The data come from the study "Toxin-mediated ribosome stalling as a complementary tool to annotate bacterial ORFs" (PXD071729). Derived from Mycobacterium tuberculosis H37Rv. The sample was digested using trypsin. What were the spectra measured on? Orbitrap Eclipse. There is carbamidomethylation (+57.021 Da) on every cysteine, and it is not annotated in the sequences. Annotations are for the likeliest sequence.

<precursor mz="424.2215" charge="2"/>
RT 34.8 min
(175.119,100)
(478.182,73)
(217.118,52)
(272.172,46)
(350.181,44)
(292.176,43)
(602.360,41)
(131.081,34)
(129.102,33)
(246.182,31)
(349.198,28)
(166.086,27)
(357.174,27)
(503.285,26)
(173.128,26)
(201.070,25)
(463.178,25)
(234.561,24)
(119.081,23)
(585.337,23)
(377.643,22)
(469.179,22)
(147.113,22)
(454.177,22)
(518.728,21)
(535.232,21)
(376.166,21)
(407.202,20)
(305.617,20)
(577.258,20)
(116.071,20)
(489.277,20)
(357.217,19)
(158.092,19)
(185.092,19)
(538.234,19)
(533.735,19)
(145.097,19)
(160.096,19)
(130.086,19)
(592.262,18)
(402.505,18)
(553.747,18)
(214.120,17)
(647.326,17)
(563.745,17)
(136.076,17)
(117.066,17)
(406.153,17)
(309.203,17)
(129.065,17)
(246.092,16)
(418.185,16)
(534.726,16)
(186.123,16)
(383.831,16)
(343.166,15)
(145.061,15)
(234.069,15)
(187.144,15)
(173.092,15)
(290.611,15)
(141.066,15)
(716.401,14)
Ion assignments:
147.11 → y1
246.18 → y2
503.29 → y4
602.36 → y5
716.40 → y6
246.09 → b2
129.10 → y1-H2O
130.09 → y1-NH3
357.22 → y3-NH3
Assignment: MNVEQVK (confident)
Modifications: none
Chemical formula: C35H62N10O12S
Precursor error: +1.8 ppm
Bond coverage: 5 of 6
Precursor neutral mass: 846.428 Da